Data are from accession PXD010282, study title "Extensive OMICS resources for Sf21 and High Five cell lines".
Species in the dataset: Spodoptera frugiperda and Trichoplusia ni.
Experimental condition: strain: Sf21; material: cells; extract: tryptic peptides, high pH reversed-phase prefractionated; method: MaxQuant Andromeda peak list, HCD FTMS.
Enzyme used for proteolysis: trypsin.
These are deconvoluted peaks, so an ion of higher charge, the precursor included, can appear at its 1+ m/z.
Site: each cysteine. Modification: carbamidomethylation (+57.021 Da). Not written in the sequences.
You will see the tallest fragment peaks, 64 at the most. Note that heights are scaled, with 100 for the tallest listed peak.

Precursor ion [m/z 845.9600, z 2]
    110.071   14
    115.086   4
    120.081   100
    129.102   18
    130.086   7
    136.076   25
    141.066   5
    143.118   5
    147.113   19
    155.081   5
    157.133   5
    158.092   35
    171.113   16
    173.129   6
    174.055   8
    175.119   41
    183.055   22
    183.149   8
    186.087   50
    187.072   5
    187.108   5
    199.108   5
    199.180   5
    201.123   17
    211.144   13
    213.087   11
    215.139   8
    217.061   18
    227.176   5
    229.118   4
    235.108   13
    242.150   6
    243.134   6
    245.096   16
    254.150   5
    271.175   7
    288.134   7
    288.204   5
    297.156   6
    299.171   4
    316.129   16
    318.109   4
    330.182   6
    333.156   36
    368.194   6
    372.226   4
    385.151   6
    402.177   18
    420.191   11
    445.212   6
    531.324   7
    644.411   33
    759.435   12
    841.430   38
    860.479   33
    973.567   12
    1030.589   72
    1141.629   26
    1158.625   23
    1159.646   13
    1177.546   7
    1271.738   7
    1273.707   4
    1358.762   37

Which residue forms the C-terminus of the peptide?
Arginine, written R.

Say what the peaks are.
imm F (120.081), internal GL-CO (143.118), a2 (158.092), internal GL (171.113), internal SL-CO (173.129), y1 (175.119), b2 (186.087), internal SL (201.123), internal LT (215.139), internal DI (229.118), internal FS (235.108), internal LQ (242.150), y2-NH3 (271.175), y2 (288.204), internal LQG (299.171), b3-NH3 (316.129), b3 (333.156), b4-H2O (402.177), b4 (420.191), y5 (531.324), y6 (644.411), y7 (759.435), y8 (860.479), y9 (973.567), y10 (1030.589), y11-NH3 (1141.629), y12 (1271.738), y13 (1358.762)

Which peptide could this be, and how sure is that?
NAFSLQGLTDIATALR
Reliability: secure, 99%

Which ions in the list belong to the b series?
b2, b3 and b4.

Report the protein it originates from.
F-actin-uncapping protein LRRC16A isoform X1 (LOC118272882, A0A9R0ETJ7, Spodoptera frugiperda), residues 617 to 632; number of other genes with the same peptide: 2.